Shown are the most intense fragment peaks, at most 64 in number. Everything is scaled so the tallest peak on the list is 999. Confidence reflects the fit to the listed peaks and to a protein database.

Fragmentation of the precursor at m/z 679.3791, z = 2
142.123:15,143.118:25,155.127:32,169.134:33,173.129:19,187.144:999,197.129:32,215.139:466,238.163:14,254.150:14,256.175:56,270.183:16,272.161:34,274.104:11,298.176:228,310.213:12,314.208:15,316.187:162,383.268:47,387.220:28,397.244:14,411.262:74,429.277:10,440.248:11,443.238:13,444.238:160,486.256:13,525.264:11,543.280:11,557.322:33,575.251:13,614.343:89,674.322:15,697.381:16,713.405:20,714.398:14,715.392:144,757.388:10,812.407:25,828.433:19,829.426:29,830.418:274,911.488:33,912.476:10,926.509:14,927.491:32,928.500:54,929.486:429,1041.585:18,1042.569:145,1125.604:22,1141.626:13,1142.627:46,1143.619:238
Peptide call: TLTIVDTGIGMTK[Label:13C(6)15N(2)] [about even] or TLTLVDTGIGMTK[Label:13C(6)15N(2)] [about even]
Measured neutral mass: 1356.744 Da
Peak assignments, assuming the first:
155.127: y1
187.144: a2
197.129: b2-H2O
215.139: b2
238.163: y2-H2O
254.150: internal TGI-H2O
256.175: y2
272.161: internal TGI
274.104: internal DTG
298.176: b3-H2O
314.208: internal TIV
316.187: b3
387.220: y3
411.262: b4-H2O
444.238: y4
557.322: y5
614.343: y6
697.381: y7-H2O
715.392: y7
812.407: y8-H2O
830.418: y8
929.486: y9
1042.569: y10
1125.604: y11-H2O
1143.619: y11

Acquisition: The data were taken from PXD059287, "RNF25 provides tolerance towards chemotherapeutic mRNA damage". Material from Homo sapiens was analysed. Experimental condition: strain: HAP1; material: cells; dose: 5 µM; time: 4 hours; extract: diGly (ubiquitin remnant) peptide enrichment. Cleaved with trypsin. The fragmentation method was HCD, and the measurements were made on Q Exactive Plus.